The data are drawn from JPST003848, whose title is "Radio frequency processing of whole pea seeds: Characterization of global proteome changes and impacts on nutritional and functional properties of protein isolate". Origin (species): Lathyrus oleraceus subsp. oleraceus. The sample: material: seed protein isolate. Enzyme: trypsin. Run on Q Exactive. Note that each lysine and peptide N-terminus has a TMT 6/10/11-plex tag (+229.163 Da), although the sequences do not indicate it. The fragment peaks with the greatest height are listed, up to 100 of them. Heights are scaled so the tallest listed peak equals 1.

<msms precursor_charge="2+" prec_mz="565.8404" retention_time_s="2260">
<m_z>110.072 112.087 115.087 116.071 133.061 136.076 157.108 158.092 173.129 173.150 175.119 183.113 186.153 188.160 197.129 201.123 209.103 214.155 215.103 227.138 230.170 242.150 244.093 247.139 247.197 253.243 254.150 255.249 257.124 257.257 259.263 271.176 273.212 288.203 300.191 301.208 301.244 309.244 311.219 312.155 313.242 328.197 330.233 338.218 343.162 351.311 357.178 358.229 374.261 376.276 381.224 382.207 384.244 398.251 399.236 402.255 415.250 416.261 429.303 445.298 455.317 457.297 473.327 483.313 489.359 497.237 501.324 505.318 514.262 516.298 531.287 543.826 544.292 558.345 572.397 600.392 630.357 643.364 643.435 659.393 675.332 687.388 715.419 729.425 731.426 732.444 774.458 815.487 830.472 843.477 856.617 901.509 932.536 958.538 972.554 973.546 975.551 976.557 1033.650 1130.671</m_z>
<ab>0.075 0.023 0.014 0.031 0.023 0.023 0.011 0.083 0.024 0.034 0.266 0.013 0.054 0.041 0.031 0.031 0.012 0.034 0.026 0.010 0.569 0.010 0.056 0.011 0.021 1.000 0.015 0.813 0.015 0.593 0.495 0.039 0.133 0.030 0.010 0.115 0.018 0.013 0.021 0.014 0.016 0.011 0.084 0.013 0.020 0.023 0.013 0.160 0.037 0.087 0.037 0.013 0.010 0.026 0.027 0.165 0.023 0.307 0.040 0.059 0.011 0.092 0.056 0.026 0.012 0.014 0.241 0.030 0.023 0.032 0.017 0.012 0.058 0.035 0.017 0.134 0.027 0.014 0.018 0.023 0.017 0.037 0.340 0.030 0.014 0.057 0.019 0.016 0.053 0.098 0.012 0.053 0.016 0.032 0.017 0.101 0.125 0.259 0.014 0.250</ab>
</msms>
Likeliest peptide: ATVVDQIR
Match probability: 0.99
Other possibilities: none in contention
Modifications: only the fixed ones; Chemical formula: C46[13C]4H88N13[15N]O15; Precursor error: +0.4 ppm; Explained intensity: 38%; Order not shown by the fragments: none
Annotation: 112.087 Imm-R-NH3; 157.108 y1-H2O; 158.092 y1-NH3; 175.119 y1; 230.170 intact tag; 271.176 y2-NH3; 273.212 a1; 288.203 y2; 300.191 int(TVV); 301.208 b1; 343.162 int(VDQ); 357.178 int(DQI); 374.261 a2; 384.244 b2-H2O; 398.251 y3-H2O; 399.236 y3-NH3; 402.255 b2; 416.261 y3; 473.327 a3; 483.313 b3-H2O; 501.324 b3; 514.262 y4-NH3; 531.287 y4; 572.397 a4; 600.392 b4; 630.357 y5; 715.419 b5; 729.425 y6; 815.487 a6; 830.472 y7; 843.477 b6; 1130.671 parent